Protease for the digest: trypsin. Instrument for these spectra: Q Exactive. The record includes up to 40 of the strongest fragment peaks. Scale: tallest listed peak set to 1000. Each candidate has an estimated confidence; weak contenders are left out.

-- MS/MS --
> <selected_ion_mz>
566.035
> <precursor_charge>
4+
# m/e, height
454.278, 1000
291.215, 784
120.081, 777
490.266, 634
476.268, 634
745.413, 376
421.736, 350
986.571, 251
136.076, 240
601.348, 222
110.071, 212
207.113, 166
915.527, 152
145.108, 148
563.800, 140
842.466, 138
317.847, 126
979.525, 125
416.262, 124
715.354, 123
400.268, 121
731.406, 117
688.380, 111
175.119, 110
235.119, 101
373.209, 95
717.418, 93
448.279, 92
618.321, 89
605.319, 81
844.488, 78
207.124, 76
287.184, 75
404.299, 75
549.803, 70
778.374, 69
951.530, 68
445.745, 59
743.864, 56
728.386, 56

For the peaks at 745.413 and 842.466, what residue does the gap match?
The peaks are 97.053 apart, matching proline (P) with residue mass 97.053.

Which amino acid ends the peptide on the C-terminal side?
K (lysine).

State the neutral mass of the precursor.
It comes to 2260.111 Da, via (m/z − 1.00728) × 4.

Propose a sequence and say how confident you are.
{"[+144.1021]-FRPAEPHFTSDGSSFYK[+144.1021]": 0.99}

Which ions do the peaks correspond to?
ion	m/z
y2	454.278
y1	291.215
immonium F	120.081
b7^2	490.266
b5	745.413
b6^2	421.736
immonium Y	136.076
y3	601.348
immonium H	110.071
cleaved tag	145.108
b8^2	563.800
b6	842.466
b7	979.525
b11^2	715.354
y4	688.380
PH internal	235.119
b5^2	373.209
a5	717.418
b2	448.279
b9-18^2	605.319
PH-28 internal	207.124
b13-18^2	778.374
a7	951.530
b12^2	743.864
b5-17	728.386